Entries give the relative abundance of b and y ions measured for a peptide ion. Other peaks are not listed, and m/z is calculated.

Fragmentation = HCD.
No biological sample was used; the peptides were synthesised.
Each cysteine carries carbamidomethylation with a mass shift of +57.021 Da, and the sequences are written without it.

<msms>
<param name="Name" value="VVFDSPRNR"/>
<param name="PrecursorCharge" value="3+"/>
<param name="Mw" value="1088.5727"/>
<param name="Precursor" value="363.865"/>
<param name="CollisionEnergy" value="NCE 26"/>
<mz_values>446.225 495.759 315.178 199.144 372.691 175.119</mz_values>
<intensity_values>100 44 25 5 4 2</intensity_values>
<ion>"y_7(2+)" "y_8(2+)" "y_5(2+)" "b_2" "y_6(2+)" "y_1"</ion>
</msms>

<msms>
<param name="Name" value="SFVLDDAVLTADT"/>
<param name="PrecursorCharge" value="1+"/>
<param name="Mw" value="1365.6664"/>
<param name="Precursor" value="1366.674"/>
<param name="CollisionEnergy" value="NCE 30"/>
<mz_values>748.351 334.176 847.420 235.108 447.260 562.287 677.314</mz_values>
<intensity_values>100 91 48 45 25 23 22</intensity_values>
<ion>"b_7" "b_3" "b_8" "b_2" "b_4" "b_5" "b_6"</ion>
</msms>

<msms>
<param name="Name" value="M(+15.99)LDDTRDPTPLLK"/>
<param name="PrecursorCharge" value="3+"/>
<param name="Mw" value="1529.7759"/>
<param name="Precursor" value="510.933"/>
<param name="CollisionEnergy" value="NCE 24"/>
<mz_values>520.809 635.836 692.378 491.181 470.334 578.322 261.127 668.434 147.113 432.182 235.670 260.197 376.154 531.232 334.721 579.758 1061.457 470.285 783.461</mz_values>
<intensity_values>100 100 29 18 16 15 12 10 8 5 4 4 3 3 2 2 2 1 1</intensity_values>
<ion>"y_9(2+)" "y_11(2+)" "y_12(2+)" "b_4" "y_4" "y_10(2+)" "b_2" "y_6" "y_1" "b_7(2+)" "y_4(2+)" "y_2" "b_3" "b_9(2+)" "y_6(2+)" "b_10(2+)" "b_9" "y_8(2+)" "y_7"</ion>
</msms>

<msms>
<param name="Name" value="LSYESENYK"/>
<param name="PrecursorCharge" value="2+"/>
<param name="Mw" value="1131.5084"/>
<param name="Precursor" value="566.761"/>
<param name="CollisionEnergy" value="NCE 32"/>
<mz_values>932.400 1019.432 640.294 769.336 201.123 424.219 310.176 553.262 147.113 466.703 364.187 493.229</mz_values>
<intensity_values>100 100 95 73 42 26 15 12 7 7 2 1</intensity_values>
<ion>"y_7" "y_8" "y_5" "y_6" "b_2" "y_3" "y_2" "y_4" "y_1" "y_7(2+)" "b_3" "b_4"</ion>
</msms>

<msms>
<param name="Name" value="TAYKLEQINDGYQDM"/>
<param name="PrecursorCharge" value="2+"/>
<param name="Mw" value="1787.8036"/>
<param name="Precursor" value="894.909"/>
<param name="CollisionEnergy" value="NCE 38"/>
<mz_values>150.058 577.334 173.092 706.377 265.085 834.436 336.155 464.250 393.144 947.520 1061.563 1233.611</mz_values>
<intensity_values>100 74 61 48 45 42 39 25 20 16 14 7</intensity_values>
<ion>"y_1" "b_5" "b_2" "b_6" "y_2" "b_7" "b_3" "b_4" "y_3" "b_8" "b_9" "b_11"</ion>
</msms>

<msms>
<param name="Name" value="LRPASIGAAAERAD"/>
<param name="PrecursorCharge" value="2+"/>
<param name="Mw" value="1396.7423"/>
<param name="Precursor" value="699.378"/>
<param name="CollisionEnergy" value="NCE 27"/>
<mz_values>1128.564 270.192 632.860 597.341 564.786 361.183 1037.574 760.358 837.494 642.836 908.531 766.457 960.474 205.082 454.769 561.263 134.045 638.398</mz_values>
<intensity_values>100 62 52 48 30 18 17 16 9 6 6 5 5 4 4 4 3 3</intensity_values>
<ion>"y_12" "b_2" "b_13(2+)" "b_12(2+)" "y_12(2+)" "y_3" "b_11" "y_8" "b_9" "y_13(2+)" "b_10" "b_8" "y_10" "y_2" "b_10(2+)" "y_5" "y_1" "b_6"</ion>
</msms>

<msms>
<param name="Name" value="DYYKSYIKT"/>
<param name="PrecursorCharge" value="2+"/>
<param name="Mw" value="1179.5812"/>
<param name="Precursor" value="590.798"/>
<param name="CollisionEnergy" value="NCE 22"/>
<mz_values>933.435 248.160 533.284 902.498 279.098 820.351 611.340 739.435 451.753 531.269 1061.530 120.066 442.161 570.256 524.308 657.288</mz_values>
<intensity_values>100 34 31 31 26 19 18 18 17 16 11 8 8 4 3 3</intensity_values>
<ion>"b_7" "y_2" "y_8(2+)" "y_7" "b_2" "b_6" "y_5" "y_6" "y_7(2+)" "b_8(2+)" "b_8" "y_1" "b_3" "b_4" "y_4" "b_5"</ion>
</msms>

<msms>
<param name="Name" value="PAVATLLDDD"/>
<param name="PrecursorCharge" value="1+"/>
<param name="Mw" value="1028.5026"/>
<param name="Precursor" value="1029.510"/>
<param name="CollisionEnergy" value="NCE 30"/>
<mz_values>268.166 339.203 440.250 169.097 553.334 477.183 781.445 666.419 896.472 691.314 249.072 364.099 590.267 762.352</mz_values>
<intensity_values>100 48 48 46 34 11 11 9 6 5 4 4 4 2</intensity_values>
<ion>"b_3" "b_4" "b_5" "b_2" "b_6" "y_4" "b_8" "b_7" "b_9" "y_6" "y_2" "y_3" "y_5" "y_7"</ion>
</msms>

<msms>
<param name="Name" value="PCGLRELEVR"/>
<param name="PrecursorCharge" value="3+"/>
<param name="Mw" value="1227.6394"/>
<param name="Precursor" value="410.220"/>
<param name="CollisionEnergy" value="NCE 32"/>
<mz_values>566.301 274.187 486.285 175.119 645.357 516.314 403.230 258.091 478.237 401.233 457.775</mz_values>
<intensity_values>100 35 31 20 7 5 4 3 2 1 1</intensity_values>
<ion>"y_9(2+)" "y_2" "y_8(2+)" "y_1" "y_5" "y_4" "y_3" "b_2" "b_8(2+)" "y_6(2+)" "y_7(2+)"</ion>
</msms>

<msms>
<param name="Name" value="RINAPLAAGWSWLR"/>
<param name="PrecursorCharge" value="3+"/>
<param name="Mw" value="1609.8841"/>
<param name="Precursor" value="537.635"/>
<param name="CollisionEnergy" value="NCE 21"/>
<mz_values>804.415 736.446 368.727 561.314 665.409 747.394 404.245 864.505 875.452 455.272 276.666 474.282 432.756 374.200 807.484 438.230 946.489 333.208 473.748 402.711 525.796 175.119 288.203 569.312 578.817 552.325 718.893 1059.573 384.235</mz_values>
<intensity_values>100 77 75 72 67 46 42 42 40 32 27 26 25 23 22 21 18 13 12 10 9 8 7 7 4 2 2 2 1</intensity_values>
<ion>"y_6" "b_7" "b_7(2+)" "y_4" "b_6" "y_5" "b_8(2+)" "b_9" "y_7" "b_4" "b_5(2+)" "y_3" "b_9(2+)" "y_5(2+)" "b_8" "y_7(2+)" "y_8" "b_6(2+)" "y_8(2+)" "y_6(2+)" "b_10(2+)" "y_1" "y_2" "b_11(2+)" "y_10(2+)" "b_5" "b_13(2+)" "y_9" "b_3"</ion>
</msms>